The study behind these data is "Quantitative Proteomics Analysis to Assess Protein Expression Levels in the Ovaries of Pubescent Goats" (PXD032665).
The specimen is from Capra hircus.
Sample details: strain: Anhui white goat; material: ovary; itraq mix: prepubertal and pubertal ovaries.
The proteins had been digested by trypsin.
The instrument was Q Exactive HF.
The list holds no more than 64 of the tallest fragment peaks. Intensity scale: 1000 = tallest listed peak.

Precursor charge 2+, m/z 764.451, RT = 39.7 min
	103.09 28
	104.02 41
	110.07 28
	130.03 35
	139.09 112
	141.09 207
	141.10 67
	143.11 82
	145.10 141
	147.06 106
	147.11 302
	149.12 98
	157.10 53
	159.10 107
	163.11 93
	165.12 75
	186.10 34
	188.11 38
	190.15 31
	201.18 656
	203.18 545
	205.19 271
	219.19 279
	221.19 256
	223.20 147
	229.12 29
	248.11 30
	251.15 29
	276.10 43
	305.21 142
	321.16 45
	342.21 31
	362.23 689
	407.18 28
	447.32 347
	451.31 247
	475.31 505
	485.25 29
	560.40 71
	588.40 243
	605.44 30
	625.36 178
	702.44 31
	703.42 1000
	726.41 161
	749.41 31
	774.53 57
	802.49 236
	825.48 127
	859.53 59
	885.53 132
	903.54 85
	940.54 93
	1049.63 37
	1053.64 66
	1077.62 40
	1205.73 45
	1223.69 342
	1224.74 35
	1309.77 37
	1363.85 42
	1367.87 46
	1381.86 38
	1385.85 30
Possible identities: {"[iTRAQ8plex]-GLLDVTC[Propionamide]K[iTRAQ8plex]": "very likely, 90%"}
Modifications: an iTRAQ 8-plex tag on the N-terminus, propionamide on C7 and an iTRAQ 8-plex tag on K8; Elemental formula: C53[13C]14H118N16[15N]2O19S; Calculated monoisotopic mass: 1526.8952 Da; Matched intensity: 45%; Bonds covered: 7 of 7; Neutral mass: 1526.887 Da
Explained peaks: 451.31 -> y1 +K[iTRAQ8plex] | 625.36 -> y2 +C[Propionamide] | 726.41 -> y3 +T | 825.48 -> y4 +V | 362.23 -> b1 +[iTRAQ8plex]-G | 475.31 -> b2 +L | 588.40 -> b3 +L | 703.42 -> b4 +D | 802.49 -> b5 +V | 903.54 -> b6 +T | 885.53 -> b6-H2O | 447.32 -> a2 | 560.40 -> a3 | 229.12 -> internal-LD | 305.21 -> tag ion